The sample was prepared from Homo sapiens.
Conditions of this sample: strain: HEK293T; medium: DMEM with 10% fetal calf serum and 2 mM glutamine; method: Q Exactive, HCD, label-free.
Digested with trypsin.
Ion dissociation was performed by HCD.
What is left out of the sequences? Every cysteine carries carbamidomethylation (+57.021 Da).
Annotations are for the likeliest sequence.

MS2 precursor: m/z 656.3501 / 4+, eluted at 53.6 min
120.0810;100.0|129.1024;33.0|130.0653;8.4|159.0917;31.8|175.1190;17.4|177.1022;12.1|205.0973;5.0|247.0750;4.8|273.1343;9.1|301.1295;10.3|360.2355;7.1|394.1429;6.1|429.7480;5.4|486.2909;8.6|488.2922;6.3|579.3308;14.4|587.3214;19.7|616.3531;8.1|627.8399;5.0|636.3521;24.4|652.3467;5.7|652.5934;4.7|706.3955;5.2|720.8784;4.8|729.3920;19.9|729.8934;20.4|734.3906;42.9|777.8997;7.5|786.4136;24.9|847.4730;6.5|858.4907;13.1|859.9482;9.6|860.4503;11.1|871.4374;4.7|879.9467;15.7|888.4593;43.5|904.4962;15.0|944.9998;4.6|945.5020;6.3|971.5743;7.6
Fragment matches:
175.1190 y1 +R
360.2355 y3 +GK
488.2922 y4 +Q
616.3531 y5 +Q
858.4907 y7 +NK
429.7480 y7++
971.5743 y8 +I
486.2909 y8++
579.3308 y9++ +W
636.3521 y10++ +N
729.3920 y11++ +W
786.4136 y12++ +N
859.9482 y13++ +F
888.4593 y14++ +G
944.9998 y15++ +L
587.3214 b5
734.3906 b6 +F
847.4730 b7 +L
904.4962 b8 +G
627.8399 y10-NH3++
720.8784 y11-NH3++
777.8997 y12-NH3++
879.9467 y14-NH3++
706.3955 a6
177.1022 int. GF-CO
205.0973 int. GF
247.0750 int. MD
273.1343 int. NW-CO
301.1295 int. NW
394.1429 int. MDF
120.0810 immonium F
159.0917 immonium W
729.8934 y11++ isotope
860.4503 y13++ isotope
945.5020 y15++ isotope
Sequence: KIVMDFLGFNWNWINKQQGKR - 99%
Molecular formula: C122H184N34O29S
Mass error: +0.9 ppm
Observed mass: 2621.371 Da